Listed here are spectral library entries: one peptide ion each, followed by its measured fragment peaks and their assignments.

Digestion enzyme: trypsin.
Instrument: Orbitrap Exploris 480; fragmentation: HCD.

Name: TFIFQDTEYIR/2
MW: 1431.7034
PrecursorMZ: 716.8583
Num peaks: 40
120.081 258 immonium F
129.102 34
136.076 52 immonium Y
165.103 39
175.119 143 y1
221.128 999 a2
228.099 46
228.966 50
228.997 29
233.165 129 int(FI-CO)
249.090 32
249.123 824 b2
261.159 50 int(FI)
262.140 41
272.172 37
276.135 32 int(FQ)
288.203 34 y2
317.144 32
362.209 100 b3
377.169 25
451.271 75 y3
580.307 42 y4
663.361 28
681.357 218 y5
698.337 42
707.907 55
724.440 31
741.479 30
796.383 290 y6
837.535 32
854.553 43
906.433 37 y7-H2O
907.415 118 y7-NH3
924.442 431 y7
936.612 27
1036.475 33
1054.496 30
1071.510 906 y8
1071.810 26
1184.593 369 y9
ID confidence: confident, 99%

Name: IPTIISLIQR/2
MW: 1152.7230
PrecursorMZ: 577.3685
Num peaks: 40
120.081 180
129.102 313
130.087 167
132.077 132
136.076 237
143.118 480
147.113 261
171.077 747
171.113 345
175.120 124 y1
181.097 232
183.150 216 a2
199.107 388
200.139 235
211.145 161 b2
214.119 194
218.149 224
219.080 999
228.135 157
228.993 190
243.109 164
247.075 399
248.161 131
284.197 138 a3
294.182 297 b3-H2O
312.191 320 b3
432.281 169
520.826 294 y9(2+)
531.352 177
616.376 710 y5
644.436 258
692.424 223
697.427 135
729.462 920 y6
741.959 208
743.506 173
842.546 611 y7
943.592 940 y8
1040.655 250 y9
1055.572 123
ID confidence: confident, 99%

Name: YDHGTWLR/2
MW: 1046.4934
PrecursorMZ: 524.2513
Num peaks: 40
120.081 29
129.102 49
136.076 514 immonium Y
156.077 66
158.093 65 y1-NH3
159.092 65 immonium W
175.119 356 y1
193.097 141
195.088 110 int(HG)
225.098 64 int(DH-CO)
233.092 63
236.066 41
251.102 78 a2
253.093 171 int(DH)
271.176 48 y2-NH3
279.097 35 b2
281.088 30
288.203 50 y2
327.144 36
376.203 113 y6-H2O(2+)
385.209 673 y6(2+)
387.199 43
398.146 85 b3-H2O
416.152 82 b3
425.205 95
433.717 97 y7-H2O(2+)
442.722 174 y7(2+)
474.282 87 y3
484.740 50
506.247 34
506.740 39
515.248 108 precursor-H2O(2+)
575.330 182 y4
614.341 61 y5-H2O
615.334 39
632.352 999 y5
662.302 39
769.410 230 y6
827.346 58
884.438 88 y7
ID confidence: probable, 90%

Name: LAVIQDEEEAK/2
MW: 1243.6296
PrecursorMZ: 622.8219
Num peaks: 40
129.102 56 y1-H2O
143.118 51 int(AV-CO)
147.113 62 y1
157.134 412 a2
171.114 53 int(AV)
175.119 40
185.129 999 b2
185.163 286 int(VI-CO)
213.159 94 int(VI)
218.150 142 y2
228.963 35
228.996 49
239.175 156
241.081 33 int(EE-H2O)
242.149 71 int(IQ)
259.093 38 int(EE)
284.197 463 b3
329.183 68 y3-H2O
347.193 100 y3
356.112 31
369.286 33 a4
397.284 30 b4
415.681 36 y7-H2O(2+)
458.221 31 y4-H2O
476.235 90 y4
481.226 32 y8(2+)
485.153 45
502.176 32 int(QDEE)
503.166 50 int(DEEE)
605.276 155 y5
613.212 31
631.226 48
702.263 43
720.305 365 y6
830.353 162 y7-H2O
831.338 362 y7-NH3
848.363 589 y7
961.447 736 y8
1060.515 296 y9
1131.554 165 y10
ID confidence: confident, 99%